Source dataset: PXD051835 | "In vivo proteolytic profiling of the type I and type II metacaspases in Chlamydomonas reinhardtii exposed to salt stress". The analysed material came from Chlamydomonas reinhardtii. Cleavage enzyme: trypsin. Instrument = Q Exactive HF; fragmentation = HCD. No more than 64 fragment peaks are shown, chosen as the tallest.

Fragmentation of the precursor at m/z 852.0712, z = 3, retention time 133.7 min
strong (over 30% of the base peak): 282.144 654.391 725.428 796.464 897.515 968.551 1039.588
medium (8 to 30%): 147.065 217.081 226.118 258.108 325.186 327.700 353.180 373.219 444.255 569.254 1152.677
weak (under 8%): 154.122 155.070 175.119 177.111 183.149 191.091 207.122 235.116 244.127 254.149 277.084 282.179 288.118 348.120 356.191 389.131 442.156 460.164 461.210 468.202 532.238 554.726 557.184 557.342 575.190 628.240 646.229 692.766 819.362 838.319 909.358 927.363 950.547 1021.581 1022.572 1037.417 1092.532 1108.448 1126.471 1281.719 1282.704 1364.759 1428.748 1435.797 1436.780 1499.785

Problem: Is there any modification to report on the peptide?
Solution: Yes, the following: cyclisation to pyroglutamate on the N-terminus and oxidation on M13.

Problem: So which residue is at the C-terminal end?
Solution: Arginine, i.e. R.

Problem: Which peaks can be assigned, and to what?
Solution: 175.12 = y1, 217.08 = int. DT, 226.12 = int. AAT-H2O, 244.13 = int. AAT, 254.15 = a3, 258.11 = int. AAD, 277.08 = int. M(ox)E, 282.14 = b3, 282.18 = int. APL, 288.12 = int. ADT, 325.19 = a4, 327.70 = y6 2+, 348.12 = int. AM(ox)E, 353.18 = b4, 356.19 = y3-NH3, 373.22 = y3, 389.13 = int. DTGD, 444.26 = y4, 557.34 = y5, 569.25 = b6, 654.39 = y6, 725.43 = y7, 796.46 = y8, 838.32 = b9-H2O, 897.52 = y9, 909.36 = b10-H2O, 927.36 = b10, 950.55 = y10-H2O, 968.55 = y10, 1021.58 = y11-H2O, 1037.42 = b11-H2O, 1039.59 = y11, 1108.45 = b12-H2O, 1126.47 = b12, 1152.68 = y12, 1281.72 = y13, 1428.75 = y14, 1499.79 = y15

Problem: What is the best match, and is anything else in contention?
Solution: (pyro)-QVAADTGDDAQAM(ox)ELAATAAPLAPTR 99%

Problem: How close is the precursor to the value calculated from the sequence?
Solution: Using the theoretical m/z of 852.0745, one obtains an error of -3.9 ppm.

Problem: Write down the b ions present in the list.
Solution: b3, b4, b6, b10 and b12.

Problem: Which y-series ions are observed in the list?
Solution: y1, y3, y4, y5, y6, y7, y8, y9, y10, y11, y12, y13, y14 and y15.

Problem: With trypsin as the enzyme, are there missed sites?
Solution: No missed sites.